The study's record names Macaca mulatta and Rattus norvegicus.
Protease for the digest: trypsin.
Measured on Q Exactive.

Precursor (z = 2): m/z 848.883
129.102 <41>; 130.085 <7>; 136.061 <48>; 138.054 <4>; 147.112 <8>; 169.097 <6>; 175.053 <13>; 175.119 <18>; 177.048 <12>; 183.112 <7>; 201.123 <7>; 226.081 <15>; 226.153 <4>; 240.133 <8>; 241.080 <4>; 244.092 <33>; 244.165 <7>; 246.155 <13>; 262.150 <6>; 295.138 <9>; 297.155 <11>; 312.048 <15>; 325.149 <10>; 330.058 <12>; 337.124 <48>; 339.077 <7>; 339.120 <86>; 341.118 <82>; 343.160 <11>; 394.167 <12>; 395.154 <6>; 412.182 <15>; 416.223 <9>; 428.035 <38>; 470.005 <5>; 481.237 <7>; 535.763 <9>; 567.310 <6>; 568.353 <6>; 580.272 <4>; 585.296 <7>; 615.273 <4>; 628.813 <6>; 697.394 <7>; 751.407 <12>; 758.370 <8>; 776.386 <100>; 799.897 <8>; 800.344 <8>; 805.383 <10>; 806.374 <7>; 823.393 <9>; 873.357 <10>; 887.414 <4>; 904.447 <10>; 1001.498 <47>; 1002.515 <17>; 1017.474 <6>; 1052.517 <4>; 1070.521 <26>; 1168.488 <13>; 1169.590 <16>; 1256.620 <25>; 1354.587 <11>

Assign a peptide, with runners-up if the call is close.
ENVSVS(ph)PQPGSSSVSR
Certainty: high

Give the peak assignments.
776.386 is y8 | 1001.498 is y10 | 244.092 is b2 | 1070.521 is y11-98 | 1256.620 is y13-98 | 175.119 is y1 | 1169.590 is y12-98 | 226.081 is b2-18 | 412.182 is b4-18 | 1168.488 is y11 | 343.160 is b3 | 1354.587 is y13 | 904.447 is y9 | 325.149 is b3-18 | 535.763 is y11-98(2+) | 823.393 is b8-98 | 758.370 is y8-18 | 799.897 is p-98(2+) | 585.296 is y12-98(2+) | 262.150 is y2 | 628.813 is y13-98(2+) | 887.414 is y9-17

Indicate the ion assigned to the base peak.
m/z 776.386 corresponds to y8, i.e. the last 8 residues (PGSSSVSR), charge 1+.